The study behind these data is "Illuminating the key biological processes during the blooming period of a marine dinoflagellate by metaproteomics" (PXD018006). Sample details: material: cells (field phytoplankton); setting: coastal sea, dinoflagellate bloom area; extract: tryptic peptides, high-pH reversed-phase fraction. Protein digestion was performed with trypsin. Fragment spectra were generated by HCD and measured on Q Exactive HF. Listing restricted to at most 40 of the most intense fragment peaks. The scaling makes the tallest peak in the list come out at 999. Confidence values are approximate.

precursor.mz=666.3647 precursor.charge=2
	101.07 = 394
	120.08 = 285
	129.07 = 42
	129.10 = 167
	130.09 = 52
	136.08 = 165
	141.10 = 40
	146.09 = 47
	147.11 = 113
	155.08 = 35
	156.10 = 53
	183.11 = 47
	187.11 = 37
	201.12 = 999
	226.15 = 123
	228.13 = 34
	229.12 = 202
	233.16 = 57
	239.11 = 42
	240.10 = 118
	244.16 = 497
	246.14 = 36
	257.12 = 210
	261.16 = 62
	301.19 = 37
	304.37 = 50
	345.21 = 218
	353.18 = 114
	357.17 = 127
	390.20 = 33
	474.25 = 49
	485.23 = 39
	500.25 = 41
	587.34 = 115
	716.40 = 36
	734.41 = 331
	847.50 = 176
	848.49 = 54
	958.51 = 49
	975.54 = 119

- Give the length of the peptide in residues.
  The peptide is 11 residues long.

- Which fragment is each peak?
  y1 +K (147.11), y2 +P (244.16), y3 +T (345.21), y4 +E (474.25), y5 +I (587.34), y6 +F (734.41), y7 +I (847.50), y8 +Q (975.54), b2 +DI (229.12), b3 +Q (357.17), b4 +Q (485.23), y1-H2O (129.10), y1-NH3 (130.09), y2-H2O (226.15), y6-H2O (716.40), y8-NH3 (958.51), a2 (201.12), internal-IF-CO (233.16), internal-QQ (257.12), internal-IF (261.16), internal-FIE (390.20), imm Q (101.07), imm F (120.08)

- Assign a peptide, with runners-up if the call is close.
  1. DIQQIFIETPK (0.99)

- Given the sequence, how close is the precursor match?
  The error is +1.2 ppm relative to the theoretical m/z of 666.3639.

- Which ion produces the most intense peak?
  The annotation at m/z 201.12 is a2, which stands for the first 2 residues (DI), charge 1+, minus CO.